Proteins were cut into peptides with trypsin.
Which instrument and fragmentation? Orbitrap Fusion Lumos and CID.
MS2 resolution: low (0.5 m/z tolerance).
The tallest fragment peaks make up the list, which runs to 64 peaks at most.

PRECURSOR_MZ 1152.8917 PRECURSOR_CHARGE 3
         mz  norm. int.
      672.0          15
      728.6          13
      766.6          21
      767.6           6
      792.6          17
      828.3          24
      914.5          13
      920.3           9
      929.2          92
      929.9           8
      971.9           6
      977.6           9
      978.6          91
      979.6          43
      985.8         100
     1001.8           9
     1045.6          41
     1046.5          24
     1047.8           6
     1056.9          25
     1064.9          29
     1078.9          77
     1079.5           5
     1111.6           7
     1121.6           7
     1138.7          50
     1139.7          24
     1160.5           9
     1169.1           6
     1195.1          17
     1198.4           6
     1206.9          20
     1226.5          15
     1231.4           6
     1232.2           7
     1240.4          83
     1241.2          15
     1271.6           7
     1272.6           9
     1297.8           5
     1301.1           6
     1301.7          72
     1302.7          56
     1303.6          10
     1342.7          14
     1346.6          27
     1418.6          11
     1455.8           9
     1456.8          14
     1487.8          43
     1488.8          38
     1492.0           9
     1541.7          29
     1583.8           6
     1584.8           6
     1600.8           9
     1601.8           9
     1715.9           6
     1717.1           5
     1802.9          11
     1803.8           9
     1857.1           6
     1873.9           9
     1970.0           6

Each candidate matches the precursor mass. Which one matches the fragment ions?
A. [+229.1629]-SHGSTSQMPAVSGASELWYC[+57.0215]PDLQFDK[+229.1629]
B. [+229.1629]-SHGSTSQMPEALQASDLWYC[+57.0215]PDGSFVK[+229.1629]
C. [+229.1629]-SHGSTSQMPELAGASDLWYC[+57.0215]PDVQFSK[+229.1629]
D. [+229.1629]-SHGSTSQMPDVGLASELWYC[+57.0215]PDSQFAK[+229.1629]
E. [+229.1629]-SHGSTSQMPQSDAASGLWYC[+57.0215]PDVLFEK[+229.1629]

B, i.e. [+229.1629]-SHGSTSQMPEALQASDLWYC[+57.0215]PDGSFVK[+229.1629]. Ion matches (b and y): 13 for A, 33 for B, 12 for C, 7 for D and 7 for E.

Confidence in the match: high
Annotation: 766.6 [y5] | 978.6 [y7] | 1138.7 [y8] | 1301.7 [y9] | 1487.8 [y10] | 1600.8 [y11] | 1715.9 [y12] | 1802.9 [y13] | 1873.9 [y14] | 1001.8 [y15^2+] | 1206.9 [y19^2+] | 1272.6 [y20^2+] | 1047.8 [y26^3+] | 914.5 [b7] | 1045.6 [b8] | 1271.6 [b10] | 1342.7 [b11] | 672.0 [b11^2+] | 1455.8 [b12] | 728.6 [b12^2+] | 792.6 [b13^2+] | 828.3 [b14^2+] | 929.2 [b16^2+] | 1970.0 [b17] | 985.8 [b17^2+] | 1078.9 [b18^2+] | 1160.5 [b19^2+] | 1240.4 [b20^2+] | 1346.6 [b22^2+] | 1418.6 [b24^2+] | 1492.0 [b25^2+] | 1541.7 [b26^2+] | 1121.6 [y8-NH3] | 767.6 [y5 isotope] | 979.6 [y7 isotope] | 1046.5 [b8 isotope] | 1139.7 [y8 isotope] | 1302.7 [y9 isotope] | 1488.8 [y10 isotope] | 1601.8 [y11 isotope] | 1717.1 [y12 isotope] | 1803.8 [y13 isotope]